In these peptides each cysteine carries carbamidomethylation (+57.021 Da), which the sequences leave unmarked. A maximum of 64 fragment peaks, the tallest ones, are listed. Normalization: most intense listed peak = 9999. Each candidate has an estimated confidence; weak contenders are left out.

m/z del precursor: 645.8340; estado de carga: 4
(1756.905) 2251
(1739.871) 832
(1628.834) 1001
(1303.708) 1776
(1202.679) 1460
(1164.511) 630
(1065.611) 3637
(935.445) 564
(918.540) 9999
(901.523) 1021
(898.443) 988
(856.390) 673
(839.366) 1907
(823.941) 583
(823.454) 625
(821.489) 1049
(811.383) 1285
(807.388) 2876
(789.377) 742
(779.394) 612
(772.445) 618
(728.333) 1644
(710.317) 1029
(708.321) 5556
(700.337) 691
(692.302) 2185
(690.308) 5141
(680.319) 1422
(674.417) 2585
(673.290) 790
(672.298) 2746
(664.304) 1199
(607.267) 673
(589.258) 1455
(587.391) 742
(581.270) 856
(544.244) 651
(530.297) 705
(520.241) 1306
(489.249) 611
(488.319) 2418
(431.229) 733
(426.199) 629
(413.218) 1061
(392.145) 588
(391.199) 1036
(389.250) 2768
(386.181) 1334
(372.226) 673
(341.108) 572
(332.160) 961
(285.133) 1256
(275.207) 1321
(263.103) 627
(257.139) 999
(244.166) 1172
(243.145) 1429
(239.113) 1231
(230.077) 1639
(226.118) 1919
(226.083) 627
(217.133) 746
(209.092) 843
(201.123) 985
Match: KFDESTVQNDITHFPFSVVNKK (0.99)
Formula: C117H178N30O36 | Mass error: +1.9 ppm | Explained intensity: 69% | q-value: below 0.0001 | Protein: Putative heat shock protein 70 (Hsp70) (G4V910) | Neutral mass: 2579.307 Da | Residues the ladder does not order: K1-D3, N9-D10
Peak identities: 201.123 -> internal-TV, 230.077 -> internal-ND, 239.113 -> internal-TH, 243.145 -> internal-NK, 257.139 -> internal-HF-28, 263.103 -> internal-FD, 275.207 -> y2, 285.133 -> internal-HF, 332.160 -> internal-PFS, 372.226 -> y3-17, 386.181 -> internal-THF, 389.250 -> y3, 391.199 -> b3, 392.145 -> internal-FDE, 431.229 -> internal-PFSV, 488.319 -> y4, 520.241 -> b4, 530.297 -> internal-PFSVV, 587.391 -> y5, 589.258 -> b5-18, 607.267 -> b5, 674.417 -> y6, 690.308 -> b6-18, 708.321 -> b6, 779.394 -> a7, 789.377 -> b7-18, 807.388 -> b7, 821.489 -> y7, 901.523 -> y8-17, 918.540 -> y8, 935.445 -> b8, 1065.611 -> y9, 1164.511 -> b10, 1202.679 -> y10, 1303.708 -> y11, 1628.834 -> y14-17, 1756.905 -> y15-17

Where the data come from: Species: Schistosoma mansoni. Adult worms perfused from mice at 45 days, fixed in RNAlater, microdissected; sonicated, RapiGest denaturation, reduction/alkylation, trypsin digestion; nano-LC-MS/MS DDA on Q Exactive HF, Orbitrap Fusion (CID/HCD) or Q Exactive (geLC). The sample: material: male posterior third (back end); time: adult, 45 days after mouse infection; sex: male. Proteolysis was carried out with trypsin.